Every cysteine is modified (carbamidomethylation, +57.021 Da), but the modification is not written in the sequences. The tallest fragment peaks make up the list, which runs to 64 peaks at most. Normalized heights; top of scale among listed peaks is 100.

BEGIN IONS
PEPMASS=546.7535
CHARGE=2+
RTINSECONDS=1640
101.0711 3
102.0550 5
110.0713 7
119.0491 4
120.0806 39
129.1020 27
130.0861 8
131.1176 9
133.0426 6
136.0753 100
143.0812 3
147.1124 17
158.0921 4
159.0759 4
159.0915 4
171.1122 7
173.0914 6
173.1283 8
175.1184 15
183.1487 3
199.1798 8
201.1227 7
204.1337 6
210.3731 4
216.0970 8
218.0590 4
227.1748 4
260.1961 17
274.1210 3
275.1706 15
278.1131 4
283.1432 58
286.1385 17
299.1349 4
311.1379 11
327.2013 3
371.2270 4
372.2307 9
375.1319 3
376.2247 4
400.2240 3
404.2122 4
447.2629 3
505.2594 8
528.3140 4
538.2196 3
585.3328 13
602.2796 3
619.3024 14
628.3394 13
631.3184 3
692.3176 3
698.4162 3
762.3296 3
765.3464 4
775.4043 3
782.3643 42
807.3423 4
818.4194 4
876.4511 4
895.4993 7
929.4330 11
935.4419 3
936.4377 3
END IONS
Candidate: YFYNTEAGK
Confidence: very high
Modifications: none; Elemental formula: C51H69N11O16; Calculated monoisotopic mass: 1091.4924 Da; Backbone bonds with an ion: 8 of 8; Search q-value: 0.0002; Source protein: Actinia tenebrosa protease inhibitors (A0A6P8HC43); Protein positions: 107-115; Observed mass: 1091.492 Da
Interpreted peaks:
ion	m/z
imm. E	102.0550
imm. F	120.0806
y(1)-H2O	129.1020
y(1)-NH3	130.0861
imm. Y	136.0753
y(1)	147.1124
y(2)	204.1337
int(NT)	216.0970
y(3)	275.1706
int(YN)	278.1131
a(2)	283.1432
b(2)	311.1379
y(4)	404.2122
y(5)	505.2594
y(6)-NH3	602.2796
y(6)	619.3024
y(7)	782.3643
y(8)	929.4330

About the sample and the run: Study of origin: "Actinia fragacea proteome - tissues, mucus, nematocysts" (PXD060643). The sample is from Actinia fragacea. The sample: material: nematocysts; extract: SDT buffer protein extract, trypsin digest. The sample was digested using trypsin. Spectrometer: Q Exactive HF.